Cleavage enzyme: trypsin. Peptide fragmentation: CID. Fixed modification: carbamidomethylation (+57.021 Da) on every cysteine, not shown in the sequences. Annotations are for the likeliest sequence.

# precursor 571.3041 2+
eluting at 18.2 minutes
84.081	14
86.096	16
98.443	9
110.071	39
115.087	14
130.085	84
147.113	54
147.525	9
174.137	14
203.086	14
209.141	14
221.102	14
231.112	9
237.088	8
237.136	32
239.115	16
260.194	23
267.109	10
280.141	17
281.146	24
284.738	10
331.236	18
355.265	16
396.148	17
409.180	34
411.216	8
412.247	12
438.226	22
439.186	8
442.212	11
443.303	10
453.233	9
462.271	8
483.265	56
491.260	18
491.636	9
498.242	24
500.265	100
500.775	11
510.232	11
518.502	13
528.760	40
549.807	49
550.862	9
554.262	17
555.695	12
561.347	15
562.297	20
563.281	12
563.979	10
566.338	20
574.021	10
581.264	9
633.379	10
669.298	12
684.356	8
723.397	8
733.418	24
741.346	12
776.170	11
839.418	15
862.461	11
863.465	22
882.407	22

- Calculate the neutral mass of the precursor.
  Multiplying (m/z − 1.00728) by 2 gives a neutral mass of 1140.594 Da.

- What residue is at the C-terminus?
  K (lysine).

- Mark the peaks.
  84.081 = immonium K-NH3; 86.096 = immonium L/I; 110.071 = immonium H; 115.087 = a1; 130.085 = y1-NH3; 147.113 = y1; 231.112 = int VM; 239.115 = int HE-CO; 260.194 = y2; 267.109 = int HE; 280.141 = b2; 331.236 = y3; 409.180 = b3; 462.271 = y4; 491.260 = y9-H2O++; 498.242 = b9++; 500.265 = y9++; 510.232 = b4; 561.347 = y5; 562.297 = precursor-H2O++; 581.264 = b5; 733.418 = y7; 862.461 = y8; 882.407 = b8

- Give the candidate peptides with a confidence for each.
  (carb)-VHETAVMALK (highly likely, 90%)

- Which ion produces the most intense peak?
  The ion y9++ gives the peak at m/z 500.265; it corresponds to the last 9 residues (HETAVMALK), charge 2+.

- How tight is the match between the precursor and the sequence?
  Compared with the calculated m/z (571.3053), the error amounts to -2.2 ppm.

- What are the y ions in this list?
  y1, y2, y3, y4, y5, y7, y8 and y9.

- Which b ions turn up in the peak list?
  b2, b3, b4, b5, b8 and b9.